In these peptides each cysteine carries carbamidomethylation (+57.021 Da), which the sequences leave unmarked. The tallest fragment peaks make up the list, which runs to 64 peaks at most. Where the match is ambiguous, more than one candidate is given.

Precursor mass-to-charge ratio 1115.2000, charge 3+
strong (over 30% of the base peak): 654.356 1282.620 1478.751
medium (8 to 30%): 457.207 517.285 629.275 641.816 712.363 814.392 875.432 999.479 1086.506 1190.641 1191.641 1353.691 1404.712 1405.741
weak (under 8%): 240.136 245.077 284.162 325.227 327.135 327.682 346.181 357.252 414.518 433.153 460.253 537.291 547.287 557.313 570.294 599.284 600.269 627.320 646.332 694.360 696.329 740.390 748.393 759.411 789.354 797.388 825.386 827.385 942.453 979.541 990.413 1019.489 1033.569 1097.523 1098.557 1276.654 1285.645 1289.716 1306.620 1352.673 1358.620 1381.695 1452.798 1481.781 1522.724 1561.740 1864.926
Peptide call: AAPSSGQIYGSGPQGYNTQPVPVSGQCPPPSTR with an M+1 precursor, probability 0.85
Matched intensity: 66%; Backbone bonds with an ion: 16 of 32; Protein match: Lipoma-preferred partner (LPP, Q93052); Organism: Homo sapiens; Precursor neutral mass: 3342.578 Da (M+1 peak); Order not fixed by the main ion series: A1-P3, S4-Q7, G10-S11, G12-G15, Y16-Q19, P22-V23, P30-R33
Ions assigned:
1282.620  y12
654.356  y6
1478.751  y14
1086.506  y10
641.816  y12(2+)
712.363  b8
814.392  y7
999.479  y9
875.432  b9
457.207  PSSGQ internal
629.275  PVSGQC internal
557.313  y5
570.294  PSSGQI internal
460.253  y4
599.284  b7
284.162  PVS internal
1381.695  y13
1358.620  b15
240.136  b3
1019.489  b11
942.453  y8
346.181  y3-NH3
694.360  b8-H2O
327.682  y6(2+)
433.153  SGQC internal

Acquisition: The sample was prepared from Homo sapiens. Sample conditions: strain: OVISE; material: cultured cells; genotype: ARID1A mutant with tet-inducible wild-type ARID1A; treatment: doxycycline (ARID1A induction); dose: 1 µg/ml; time: 96 h; medium: RPMI 1640 with 10% fetal calf serum. The fragmentation method was HCD.